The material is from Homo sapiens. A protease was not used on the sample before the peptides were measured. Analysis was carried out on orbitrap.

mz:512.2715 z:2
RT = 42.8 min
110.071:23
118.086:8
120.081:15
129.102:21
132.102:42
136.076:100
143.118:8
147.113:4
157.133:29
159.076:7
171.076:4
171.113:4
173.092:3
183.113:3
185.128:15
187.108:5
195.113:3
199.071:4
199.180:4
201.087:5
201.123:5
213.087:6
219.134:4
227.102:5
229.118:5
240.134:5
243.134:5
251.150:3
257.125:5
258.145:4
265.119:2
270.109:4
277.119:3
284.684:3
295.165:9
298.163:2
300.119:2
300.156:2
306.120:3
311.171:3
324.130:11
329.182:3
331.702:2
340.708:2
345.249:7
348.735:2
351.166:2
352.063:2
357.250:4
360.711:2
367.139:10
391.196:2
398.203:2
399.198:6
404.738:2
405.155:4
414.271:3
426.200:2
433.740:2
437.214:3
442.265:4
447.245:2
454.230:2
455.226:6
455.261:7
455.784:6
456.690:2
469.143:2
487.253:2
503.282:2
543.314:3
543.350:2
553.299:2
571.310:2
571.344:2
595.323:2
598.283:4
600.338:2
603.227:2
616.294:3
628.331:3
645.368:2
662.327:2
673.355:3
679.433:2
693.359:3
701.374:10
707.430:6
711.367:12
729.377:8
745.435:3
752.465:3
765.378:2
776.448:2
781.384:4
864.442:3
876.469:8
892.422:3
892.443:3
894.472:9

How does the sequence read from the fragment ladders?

In neutral form, the 2+ precursor at m/z 512.2715 has a mass of 1022.528 Da.

b ions: N-terminus first, starting mass one proton (1.007):
b2 258.145: +257.138 = maybe E + K, or R + T; order not shown
b3 329.182: +71.037 = A
b4 442.265: +113.083 = L/I
b5 571.310: +129.045 = E
b6 628.331: +57.021 = G
b7 729.377: +101.046 = T
b8 892.443: +163.066 = Y
From the last b ion to the whole peptide (MH+ - H2O): 113.08 = L/I

So far the sequence reads (257.138 Da)ALEGTYL, with masses in place of the unread parts. Read L as L or I.

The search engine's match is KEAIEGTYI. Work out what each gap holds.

- KE: calculated 257.138, observed 257.138
Its calculated mass is 1022.528 Da, and the precursor gives 1022.528.

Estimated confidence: 0.99
Fragment ions:
- 132.10: y1 +I
- 295.17: y2 +Y
- 258.15: b2 +KE
- 329.18: b3 +A
- 442.27: b4 +I
- 571.31: b5 +E
- 628.33: b6 +G
- 729.38: b7 +T
- 892.44: b8 +Y
- 240.13: b2-H2O
- 311.17: b3-H2O
- 553.30: b5-H2O
- 711.37: b7-H2O
- 414.27: a4
- 543.31: a5
- 600.34: a6
- 864.44: a8
- 300.16: IEG internal
- 136.08: Imm-Y